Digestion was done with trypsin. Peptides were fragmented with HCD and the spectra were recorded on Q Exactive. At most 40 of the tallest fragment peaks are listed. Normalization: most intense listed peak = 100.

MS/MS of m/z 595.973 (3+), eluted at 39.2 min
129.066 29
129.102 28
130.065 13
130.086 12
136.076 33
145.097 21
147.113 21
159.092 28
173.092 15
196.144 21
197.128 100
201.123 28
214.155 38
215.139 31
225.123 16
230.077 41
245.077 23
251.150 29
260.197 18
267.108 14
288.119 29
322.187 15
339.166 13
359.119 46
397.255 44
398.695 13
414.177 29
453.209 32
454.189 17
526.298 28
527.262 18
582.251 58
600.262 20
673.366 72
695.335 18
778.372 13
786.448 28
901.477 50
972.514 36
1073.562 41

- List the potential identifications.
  {"QINDEITADIFEHLK": "99%"}

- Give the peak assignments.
  197.128 internal IT-H2O, 673.366 y5, 582.251 b5-H2O, 901.477 y7, 359.119 internal NDE, 397.255 y3, 1073.562 y9, 230.077 internal ND, 214.155 a2, 972.514 y8, 453.209 b4-H2O, 215.139 internal IT, 288.119 internal TAD, 251.150 internal HL, 414.177 internal FEH, 129.102 y1-H2O, 526.298 y4, 786.448 y6, 245.077 internal DE, 145.097 internal TA-CO, 147.113 y1, 600.262 b5, 527.262 internal IFEH, 260.197 y2, 695.335 b6-H2O, 454.189 b4-NH3, 225.123 b2-NH3, 173.092 internal TA, 267.108 internal EH, 339.166 b3-NH3, 130.086 y1-NH3

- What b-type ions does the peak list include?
  b5.